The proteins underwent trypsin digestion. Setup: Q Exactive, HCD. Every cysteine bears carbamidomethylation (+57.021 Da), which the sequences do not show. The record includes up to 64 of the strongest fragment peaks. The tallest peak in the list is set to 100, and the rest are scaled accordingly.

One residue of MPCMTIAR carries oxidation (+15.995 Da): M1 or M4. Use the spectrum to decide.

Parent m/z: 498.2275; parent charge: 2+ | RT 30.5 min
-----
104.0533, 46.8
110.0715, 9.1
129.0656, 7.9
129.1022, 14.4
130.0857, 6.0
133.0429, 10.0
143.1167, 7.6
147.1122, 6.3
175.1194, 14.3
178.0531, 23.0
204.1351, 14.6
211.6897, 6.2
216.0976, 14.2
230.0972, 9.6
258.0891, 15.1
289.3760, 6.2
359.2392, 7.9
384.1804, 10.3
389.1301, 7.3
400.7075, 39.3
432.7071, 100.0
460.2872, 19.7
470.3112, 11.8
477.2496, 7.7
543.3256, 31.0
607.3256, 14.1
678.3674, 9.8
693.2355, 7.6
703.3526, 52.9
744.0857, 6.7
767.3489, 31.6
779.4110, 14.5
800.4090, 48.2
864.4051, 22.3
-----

Looking at y7^2+ at 432.7071, y6 at 767.3489 and y7 at 864.4051, the match is with M4, not with M1. So it is M4: MPCM(+15.99)TIAR.

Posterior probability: 99%
Peak assignments:
104.0533 immonium M
133.0429 immonium C(cam)
175.1194 y1
230.0972 internal PC-CO
258.0891 internal PC
359.2392 y3
384.1804 y6^2+
389.1301 b3
400.7075 y7-CH4SO^2+
432.7071 y7^2+
460.2872 y4
543.3256 y5-CH4SO
607.3256 y5
703.3526 y6-CH4SO
767.3489 y6
800.4090 y7-CH4SO
864.4051 y7